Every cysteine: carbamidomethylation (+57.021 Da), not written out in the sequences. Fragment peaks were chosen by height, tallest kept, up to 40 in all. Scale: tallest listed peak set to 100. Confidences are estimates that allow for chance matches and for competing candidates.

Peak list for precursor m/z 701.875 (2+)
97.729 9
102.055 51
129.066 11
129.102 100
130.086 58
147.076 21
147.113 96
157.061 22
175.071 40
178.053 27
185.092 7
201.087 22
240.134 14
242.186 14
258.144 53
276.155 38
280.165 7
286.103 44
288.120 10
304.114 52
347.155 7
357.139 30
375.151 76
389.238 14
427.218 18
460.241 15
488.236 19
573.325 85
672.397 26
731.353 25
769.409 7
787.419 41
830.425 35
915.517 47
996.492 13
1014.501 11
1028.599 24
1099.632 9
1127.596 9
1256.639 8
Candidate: SSEALKDVPSLEK
How sure: 0.99
Formula: C60H103N15O23
Theoretical neutral mass: 1401.7351 Da
Matched intensity: 94%
Bond coverage: 10 of 12
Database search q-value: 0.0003
Protein: ATP synthase subunit beta, mitochondrial (ATP2, P38482)
Protein positions: 518-530
Protein's organism: Chlamydomonas reinhardtii
Residues the ladder does not order: P9-S10
Peak identities: 147.113 (y1), 276.155 (y2), 389.238 (y3), 573.325 (y5), 672.397 (y6), 787.419 (y7), 915.517 (y8), 1028.599 (y9), 1099.632 (y10), 175.071 (b2), 304.114 (b3), 375.151 (b4), 488.236 (b5), 731.353 (b7), 830.425 (b8), 1014.501 (b10), 1127.596 (b11), 1256.639 (b12), 129.102 (y1-H2O), 130.086 (y1-NH3), 258.144 (y2-H2O), 769.409 (y7-H2O), 157.061 (b2-H2O), 286.103 (b3-H2O), 357.139 (b4-H2O), 996.492 (b10-H2O), 147.076 (a2), 347.155 (a4), 460.241 (a5), 185.092 (int. PS), 201.087 (int. EA), 242.186 (int. LK), 288.120 (int. SEA), 427.218 (int. PSLE), 102.055 (immonium E)

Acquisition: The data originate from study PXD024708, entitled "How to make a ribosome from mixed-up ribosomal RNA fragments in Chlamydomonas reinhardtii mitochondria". The sample comes from Chlamydomonas reinhardtii. For digestion, trypsin was used. Measured on Q Exactive.